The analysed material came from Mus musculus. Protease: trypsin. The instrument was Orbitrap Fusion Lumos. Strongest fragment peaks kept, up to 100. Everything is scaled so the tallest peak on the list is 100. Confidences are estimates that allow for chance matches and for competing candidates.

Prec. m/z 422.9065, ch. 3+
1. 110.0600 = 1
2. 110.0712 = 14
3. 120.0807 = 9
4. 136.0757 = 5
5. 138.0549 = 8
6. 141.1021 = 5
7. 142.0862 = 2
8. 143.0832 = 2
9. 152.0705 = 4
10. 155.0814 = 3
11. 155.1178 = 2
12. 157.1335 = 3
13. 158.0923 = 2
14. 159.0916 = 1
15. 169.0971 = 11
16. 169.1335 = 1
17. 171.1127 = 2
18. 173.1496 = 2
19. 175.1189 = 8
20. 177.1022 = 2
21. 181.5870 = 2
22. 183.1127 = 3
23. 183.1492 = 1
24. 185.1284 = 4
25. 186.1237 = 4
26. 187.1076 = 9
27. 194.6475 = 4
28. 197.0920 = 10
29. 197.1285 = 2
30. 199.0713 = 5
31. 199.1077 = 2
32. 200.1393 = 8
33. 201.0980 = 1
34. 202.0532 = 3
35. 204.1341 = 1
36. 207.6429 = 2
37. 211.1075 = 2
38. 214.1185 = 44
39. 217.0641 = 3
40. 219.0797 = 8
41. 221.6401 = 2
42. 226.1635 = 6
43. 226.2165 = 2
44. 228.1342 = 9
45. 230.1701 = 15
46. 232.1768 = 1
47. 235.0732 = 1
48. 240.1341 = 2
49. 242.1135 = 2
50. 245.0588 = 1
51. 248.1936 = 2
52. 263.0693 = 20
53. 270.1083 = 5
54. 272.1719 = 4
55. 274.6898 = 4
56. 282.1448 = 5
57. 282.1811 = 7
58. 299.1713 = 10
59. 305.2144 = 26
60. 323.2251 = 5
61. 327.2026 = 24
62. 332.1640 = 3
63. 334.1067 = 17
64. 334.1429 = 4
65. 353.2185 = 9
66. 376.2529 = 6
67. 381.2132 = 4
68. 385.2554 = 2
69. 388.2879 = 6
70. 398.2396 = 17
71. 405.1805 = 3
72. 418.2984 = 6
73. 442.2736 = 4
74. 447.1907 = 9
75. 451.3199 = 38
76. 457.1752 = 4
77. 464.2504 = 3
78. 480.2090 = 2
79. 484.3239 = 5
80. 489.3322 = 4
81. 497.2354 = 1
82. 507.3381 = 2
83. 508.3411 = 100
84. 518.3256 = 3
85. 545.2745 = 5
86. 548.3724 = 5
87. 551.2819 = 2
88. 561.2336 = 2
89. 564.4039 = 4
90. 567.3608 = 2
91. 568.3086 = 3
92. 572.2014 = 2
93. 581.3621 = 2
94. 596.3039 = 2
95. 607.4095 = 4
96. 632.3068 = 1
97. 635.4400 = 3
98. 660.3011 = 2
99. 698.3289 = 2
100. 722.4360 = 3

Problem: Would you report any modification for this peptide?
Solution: Yes. To be listed: oxidation on M5 and a TMTpro tag on K9.

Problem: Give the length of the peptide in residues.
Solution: The peptide is 9 residues long.

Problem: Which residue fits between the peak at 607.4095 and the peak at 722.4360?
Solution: The gap amounts to 115.0265; the matching residue is aspartate (D) at residue mass 115.0269.

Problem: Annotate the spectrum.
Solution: y1 +K[+304.2071] 451.3199, y1^2 226.1635, y2 +G 508.3411, y3 +V 607.4095, y4 +D 722.4360, b2 +VN 214.1185, b3 +L 327.2026, b4 +A 398.2396, b5 +M[+15.9949] 545.2745, b6 +D 660.3011, b2-NH3 197.0920, b4-NH3 381.2132, b6-CH4SO 596.3039, a2 186.1237, a6 632.3068, int. LA-CO 157.1335, int. LA 185.1284, int. NL-CO 200.1393, int. AM[+15.9949] 219.0797, int. NL 228.1342, int. M[+15.9949]D-CO 235.0732, int. M[+15.9949]D 263.0693, int. NLA 299.1713, int. LAM[+15.9949] 332.1640, int. AM[+15.9949]D 334.1067, int. LAM[+15.9949]D 447.1907, whole tag 305.2144

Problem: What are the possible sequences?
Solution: VNLAM[+15.9949]DVGK[+304.2071] 99%

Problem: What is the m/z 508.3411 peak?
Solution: Ion y2 is the peak at m/z 508.3411: the last 2 residues (GK), charge 1+.

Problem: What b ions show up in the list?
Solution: b2, b3, b4, b5 and b6.

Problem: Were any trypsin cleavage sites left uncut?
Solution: Zero.

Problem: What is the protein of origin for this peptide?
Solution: Pyruvate kinase PKM (Pkm, P52480), residues 490 to 498.